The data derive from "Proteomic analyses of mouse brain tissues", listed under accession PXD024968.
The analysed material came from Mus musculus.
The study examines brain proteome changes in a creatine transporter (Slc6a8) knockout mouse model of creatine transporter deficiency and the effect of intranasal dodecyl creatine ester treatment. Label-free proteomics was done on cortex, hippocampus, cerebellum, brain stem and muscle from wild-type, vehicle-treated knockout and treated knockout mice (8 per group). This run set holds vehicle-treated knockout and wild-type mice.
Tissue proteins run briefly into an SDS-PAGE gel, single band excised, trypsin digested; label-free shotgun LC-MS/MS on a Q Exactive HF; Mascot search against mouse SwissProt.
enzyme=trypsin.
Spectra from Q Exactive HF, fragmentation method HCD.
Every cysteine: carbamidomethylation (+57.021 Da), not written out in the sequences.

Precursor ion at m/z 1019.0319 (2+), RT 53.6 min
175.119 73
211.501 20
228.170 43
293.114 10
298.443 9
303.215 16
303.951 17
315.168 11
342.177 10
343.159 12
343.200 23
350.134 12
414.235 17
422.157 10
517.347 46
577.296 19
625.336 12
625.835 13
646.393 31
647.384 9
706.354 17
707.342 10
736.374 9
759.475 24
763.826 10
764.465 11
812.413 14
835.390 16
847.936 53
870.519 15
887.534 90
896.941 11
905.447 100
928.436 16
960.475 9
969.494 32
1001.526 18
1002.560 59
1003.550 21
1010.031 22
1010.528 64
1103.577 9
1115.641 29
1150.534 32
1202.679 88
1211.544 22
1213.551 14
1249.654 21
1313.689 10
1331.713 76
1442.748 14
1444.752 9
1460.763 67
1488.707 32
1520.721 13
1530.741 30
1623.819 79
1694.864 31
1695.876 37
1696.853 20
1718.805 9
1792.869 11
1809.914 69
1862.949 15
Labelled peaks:
| m/z | ion |
|---|---|
| 175.12 | y(1) |
| 228.17 | b(2) |
| 293.11 | internal YE |
| 303.22 | y(2) |
| 315.17 | internal KN(deam)A |
| 343.20 | b(3) |
| 350.13 | internal N(deam)AY |
| 414.24 | b(4) |
| 422.16 | internal YEE |
| 517.35 | y(4) |
| 577.30 | b(5) |
| 646.39 | y(5) |
| 706.35 | b(6) |
| 759.48 | y(6) |
| 812.41 | y(13)^2 |
| 835.39 | b(7) |
| 847.94 | y(14)^2 |
| 870.52 | y(7)-NH3 |
| 887.53 | y(7) |
| 896.94 | y(15)-NH3^2 |
| 905.45 | y(15)^2 |
| 960.48 | y(16)-H2O^2 |
| 969.49 | y(16)^2 |
| 1002.56 | y(8) |
| 1010.03 | p-H2O^2 |
| 1010.53 | p-NH3^2 |
| 1115.64 | y(9) |
| 1150.53 | b(10) |
| 1202.68 | y(10) |
| 1313.69 | y(11)-H2O |
| 1331.71 | y(11) |
| 1442.75 | y(12)-H2O |
| 1460.76 | y(12) |
| 1520.72 | b(13) |
| 1623.82 | y(13) |
| 1694.86 | y(14) |
| 1695.88 | y(14) iso1 |
| 1792.87 | y(15)-NH3 |
| 1809.91 | y(15) |
| 1862.95 | b(16) |
Leading candidate: VKN(deam)AYEESLDQLETLKR
Posterior probability: 99%
Competing matches: none found
Elemental formula: C88H145N23O32 | Calculated monoisotopic mass: 2036.0426 Da | Precursor mass error: +3.3 ppm | Matched intensity: 79% | Bond coverage: 15 of 16 | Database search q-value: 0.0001 | Organism: Mus musculus | Precursor neutral mass: 2036.049 Da